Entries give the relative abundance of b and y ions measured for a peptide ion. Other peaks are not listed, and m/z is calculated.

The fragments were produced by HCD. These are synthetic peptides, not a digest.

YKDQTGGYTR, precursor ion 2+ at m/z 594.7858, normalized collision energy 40
175.1190	56	y1
276.1666	5	y2
292.1656	13	b2
407.1925	6	b3
513.2542	14	y9++
553.2729	40	y5
654.3206	35	y6
782.3792	43	y7
897.4061	100	y8

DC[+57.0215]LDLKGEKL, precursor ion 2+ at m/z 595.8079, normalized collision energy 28
132.1019	7	y1
260.1969	22	y2
276.0649	100	b2
344.2236	1	y6++
389.1489	14	b3
389.2395	2	y3
401.7371	2	y7++
446.2609	22	y4
458.2791	8	y8++
504.1759	27	b4
530.2606	11	b9++
538.2944	38	y9++
574.3559	19	y5
617.2599	8	b5
687.4399	21	y6
745.3549	1	b6
802.4669	40	y7
915.5510	36	y8
931.4189	17	b8
1059.5139	3	b9
1075.5817	1	y9

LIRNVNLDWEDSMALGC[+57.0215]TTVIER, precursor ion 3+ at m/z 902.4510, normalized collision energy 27
175.1190	6	y1
227.1754	2	b2
304.1616	8	y2
383.2765	2	b3
417.2456	13	y3
516.3140	5	y4
524.7764	2	y9++
562.8142	3	b9++
596.3879	5	b5
617.3617	9	y5
627.3355	4	b10++
684.8489	6	b11++
710.4308	4	b6
718.4094	13	y6
728.3650	15	b12++
793.8852	2	b13++
823.5148	9	b7
829.4037	9	b14++
878.4400	26	y7
935.4615	100	y8
938.5418	22	b8
1048.5455	39	y9
1119.5826	31	y10
1124.6211	9	b9
1250.6232	6	y11
1253.6637	7	b10
1337.6552	3	y12
1368.6907	5	b11
1452.6821	4	y13
1455.7227	6	b12
1586.7632	3	b13
1657.8003	7	b14

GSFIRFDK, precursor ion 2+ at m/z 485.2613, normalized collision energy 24
145.0608	21	b2
147.1128	49	y1
262.1397	11	y2
292.1292	14	b3
339.7003	5	y5++
405.2133	3	b4
409.2082	11	y3
412.2085	1	b7++
413.2345	100	y6++
456.7505	54	y7++
561.3143	16	b5
565.3093	37	y4
678.3933	44	y5
708.3828	5	b6
823.4097	69	b7
825.4617	33	y6
912.4938	1	y7

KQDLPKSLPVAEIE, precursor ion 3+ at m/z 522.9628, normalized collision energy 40
148.0604	100	y1
257.1608	5	b2
261.1445	32	y2
372.1878	9	b3
399.2294	2	b7++
455.7715	8	b8++
485.2718	22	b4
504.2979	4	b9++
541.8082	1	y10++
553.8320	4	b10++
582.3246	4	b5
589.3506	3	b11++
598.3503	2	y11++
653.8719	1	b12++
657.3454	4	y6
710.4139	4	b13++
710.4196	4	b6
797.4516	2	b7
910.5356	10	b8
1082.6093	1	y10
1106.6569	1	b10
1177.6940	1	b11
1306.7366	1	b12

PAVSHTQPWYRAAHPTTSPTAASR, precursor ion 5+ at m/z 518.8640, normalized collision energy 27
169.0972	19	b2
175.1190	5	y1
202.6162	5	y4++
246.6319	8	b5++
262.1510	13	y2
268.1656	5	b3
297.1557	6	b6++
301.6665	100	y6++
333.1881	55	y3
345.1825	12	y7++
361.1850	25	b7++
404.2252	96	y4
489.2494	59	b13+++
492.2565	11	b5
494.7565	41	y10++
505.2729	72	y5
534.9357	45	b14+++
593.3042	8	b6
600.9691	8	b16+++
602.3256	99	y6
623.9833	14	y17+++
634.6517	9	b17+++
663.6624	32	b18+++
689.3577	32	y7
733.3704	41	b13++
790.4053	37	y8
801.8998	28	b14++

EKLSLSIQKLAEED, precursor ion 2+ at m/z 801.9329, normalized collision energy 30
134.0448	22	y1
258.1448	39	b2
263.0874	23	y2
371.2289	100	b3
392.1300	14	y3
458.2609	26	b4
463.1671	10	y4
514.3110	3	b9++
570.8530	6	b10++
571.3450	30	b5
576.2512	11	y5
606.3715	11	b11++
658.3770	11	b6
670.8928	21	b12++
704.3461	51	y6
735.4141	35	b13++
737.4116	17	y13++
771.4611	22	b7
832.4047	26	y7
899.5197	21	b8
945.4888	24	y8
1027.6146	14	b9
1032.5208	63	y9
1140.6987	18	b10
1145.6049	25	y10
1211.7358	23	b11
1232.6368	57	y11
1340.7784	10	b12
1345.7209	37	y12

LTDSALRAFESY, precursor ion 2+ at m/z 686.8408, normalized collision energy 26
182.0812	66	y1
215.1390	48	b2
269.1132	86	y2
330.1660	7	b3
398.1558	10	y3
417.1980	9	b4
488.2351	12	b5
545.2242	5	y4
552.7878	16	b10++
596.3038	21	b11++
601.3192	5	b6
757.4203	18	b7
772.3624	29	y6
828.4574	22	b8
885.4465	41	y7
956.4836	25	y8
975.5258	41	b9
1043.5156	32	y9
1104.5684	90	b10
1158.5426	100	y10
1191.6005	33	b11
1259.5902	28	y11

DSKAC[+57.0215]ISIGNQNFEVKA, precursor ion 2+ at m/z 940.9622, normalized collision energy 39
203.0663	12	b2
218.1499	100	y2
317.2183	23	y3
331.1612	17	b3
402.1983	89	b4
446.2609	7	y4
560.2933	12	y10++
562.2290	42	b5
593.3293	11	y5
675.3130	21	b6
707.3723	10	y6
762.3451	13	b7
875.4291	6	b8
1006.4952	18	y9
1174.5521	5	b11
1206.6113	8	y11

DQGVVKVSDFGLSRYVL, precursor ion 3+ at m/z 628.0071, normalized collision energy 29
132.1019	66	y1
231.1703	6	y2
244.0928	67	b2
301.1143	33	b3
400.1827	12	b4
477.7740	6	y8++
550.3348	6	y4
637.3668	64	y5
692.3852	27	y12++
741.9194	30	y13++
744.8939	15	b14++
750.4509	20	y6
791.4536	11	y14++
807.4723	50	y7
819.9643	100	y15++
826.4255	34	b15++
875.9598	30	b16++
928.4734	17	b9
954.5407	18	y8
1069.5676	6	y9
1132.5634	8	b11
1156.5997	16	y10
1255.6681	10	y11

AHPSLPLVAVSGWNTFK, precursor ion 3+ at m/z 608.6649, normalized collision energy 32
147.1128	5	y1
209.1033	27	b2
294.1812	7	y2
302.1661	20	b6++
306.1561	1	b3
358.7081	8	b7++
393.1881	3	b4
395.2289	13	y3
408.2423	34	b8++
420.2060	2	y7++
443.7609	17	b9++
469.7402	1	y8++
506.2722	35	b5
509.2718	13	y4
536.8111	2	b11++
603.3250	5	b6
695.3511	15	y5
716.4034	94	y13++
716.4090	94	b7
752.3726	49	y6
815.4774	33	b8
839.4046	100	y7
886.5145	44	b9
938.4730	30	y8
985.5829	1	b10
1009.5101	33	y9
1108.5786	6	y10
1221.6626	2	y11
1318.7155	1	y12